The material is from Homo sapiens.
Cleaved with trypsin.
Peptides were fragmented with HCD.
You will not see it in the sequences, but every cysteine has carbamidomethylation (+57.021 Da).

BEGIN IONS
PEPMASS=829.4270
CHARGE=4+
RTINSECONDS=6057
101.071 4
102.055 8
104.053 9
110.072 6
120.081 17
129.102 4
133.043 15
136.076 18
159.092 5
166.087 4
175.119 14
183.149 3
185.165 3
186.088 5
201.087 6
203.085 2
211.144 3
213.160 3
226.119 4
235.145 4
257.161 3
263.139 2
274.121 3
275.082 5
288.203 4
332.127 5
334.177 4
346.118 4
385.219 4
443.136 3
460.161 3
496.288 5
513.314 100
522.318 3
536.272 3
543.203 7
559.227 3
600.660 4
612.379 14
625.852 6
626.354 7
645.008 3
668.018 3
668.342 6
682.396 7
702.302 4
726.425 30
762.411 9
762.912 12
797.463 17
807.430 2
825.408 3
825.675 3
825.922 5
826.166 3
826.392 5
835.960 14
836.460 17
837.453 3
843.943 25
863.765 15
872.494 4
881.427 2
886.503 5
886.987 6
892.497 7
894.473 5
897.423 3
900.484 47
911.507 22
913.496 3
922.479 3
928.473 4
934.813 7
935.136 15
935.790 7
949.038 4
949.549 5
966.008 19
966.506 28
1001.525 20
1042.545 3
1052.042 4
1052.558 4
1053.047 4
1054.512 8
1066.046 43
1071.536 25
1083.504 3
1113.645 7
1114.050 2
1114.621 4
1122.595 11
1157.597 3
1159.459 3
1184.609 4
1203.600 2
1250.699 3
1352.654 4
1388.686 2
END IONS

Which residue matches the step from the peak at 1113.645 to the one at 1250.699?
Observed 137.054, residue mass 137.059, matched to histidine (H).

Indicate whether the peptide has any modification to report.
None to report.

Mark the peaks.
y4: 513.314
b15^2+: 900.484
b18^2+: 1066.046
y6: 726.425
b16^2+ 13C: 966.506
y9: 1071.536
b14^2+: 843.943
y8: 911.507
b17^2+: 1001.525
b16^2+: 966.008
imm. Y: 136.076
y7: 797.463
imm. F: 120.081
imm. C(cam): 133.043
b22^3+: 863.765
y5: 612.379
y1: 175.119
b13^2+ 13C: 762.912
b19^2+: 1122.595
b13^2+: 762.411
imm. M: 104.053
y9-NH3: 1054.512
imm. E: 102.055
b10: 1113.645
b11^2+ 13C: 626.354
b12^2+: 682.396
b11^2+: 625.852
imm. H: 110.072
AE internal: 201.087
CN internal: 275.082
MAE internal: 332.127
y4-NH3: 496.288
NA internal: 186.088
y8-NH3: 894.473
b3: 385.219
CNA internal: 346.118
PQ internal: 226.119
imm. Q: 101.071
b15^3+: 600.660
y2: 288.203
b8: 872.494
CNAN internal: 460.161
y4^2+: 257.161
b17^3+: 668.018
y9^2+: 536.272
VL-CO internal: 185.165
IC internal: 274.121
VL internal: 213.160
b11: 1250.699
MA internal: 203.085

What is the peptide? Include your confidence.
RLDAGLFVLQHICYIMAEICNANVPQIR, probability 99%

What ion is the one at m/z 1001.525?
m/z 1001.525 is b17^2+: the first 17 residues (RLDAGLFVLQHICYIMA), charge 2+.

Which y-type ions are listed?
y1, y2, y4, y5, y6, y7, y8 and y9.

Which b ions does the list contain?
b3, b8, b10, b11, b12, b13, b14, b15, b16, b17, b18, b19 and b22.